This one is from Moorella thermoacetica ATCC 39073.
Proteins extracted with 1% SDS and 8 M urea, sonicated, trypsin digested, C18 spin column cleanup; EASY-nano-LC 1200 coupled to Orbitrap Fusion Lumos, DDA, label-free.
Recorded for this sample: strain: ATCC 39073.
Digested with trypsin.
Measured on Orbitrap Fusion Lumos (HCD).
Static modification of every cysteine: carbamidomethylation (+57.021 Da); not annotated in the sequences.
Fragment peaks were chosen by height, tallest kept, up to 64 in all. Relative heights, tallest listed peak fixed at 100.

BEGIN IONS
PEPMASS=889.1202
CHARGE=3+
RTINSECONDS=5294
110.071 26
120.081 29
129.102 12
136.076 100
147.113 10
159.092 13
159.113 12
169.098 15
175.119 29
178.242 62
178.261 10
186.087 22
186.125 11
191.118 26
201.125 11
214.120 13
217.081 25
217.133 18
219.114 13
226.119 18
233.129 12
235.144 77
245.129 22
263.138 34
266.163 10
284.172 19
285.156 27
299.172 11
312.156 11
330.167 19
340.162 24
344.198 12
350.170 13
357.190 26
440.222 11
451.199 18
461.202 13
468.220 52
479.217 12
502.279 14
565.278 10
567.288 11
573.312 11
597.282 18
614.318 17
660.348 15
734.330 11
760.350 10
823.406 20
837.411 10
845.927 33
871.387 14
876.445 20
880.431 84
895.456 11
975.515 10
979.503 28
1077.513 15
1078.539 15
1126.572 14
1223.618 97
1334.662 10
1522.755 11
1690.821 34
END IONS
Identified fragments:
110.07	H immonium
120.08	F immonium
129.10	y1-H2O
136.08	Y immonium
147.11	y1
169.10	int. PA
186.09	int. AN
186.13	int. NV-CO
191.12	int. AF-CO
214.12	int. NV
217.08	int. SE
219.11	int. AF
226.12	int. QP
235.14	a2
245.13	b2-H2O
263.14	b2
266.16	y2-H2O
284.17	y2
285.16	int. ANV
299.17	int. IAN
312.16	int. SEI-H2O
330.17	int. SEI
340.16	int. NQP
344.20	int. PFV
350.17	b3
461.20	b4-H2O
468.22	int. PAGNQ
479.22	b4
502.28	y4
573.31	y5
660.35	y6
760.35	b7-NH3
823.41	y7
837.41	y16-NH3++
845.93	y16++
876.45	b8
880.43	y8
895.46	y17++
975.52	b9
979.50	y9
1126.57	y10
1223.62	y11
1334.66	y12-NH3
1522.76	y14
1690.82	y16
Candidate peptides:
- YVSEIANVVPAGNQPFVGYSAFAHK	0.99
Calculated monoisotopic mass: 2664.3336 Da | Intensity explained: 77% | Precursor neutral mass: 2664.339 Da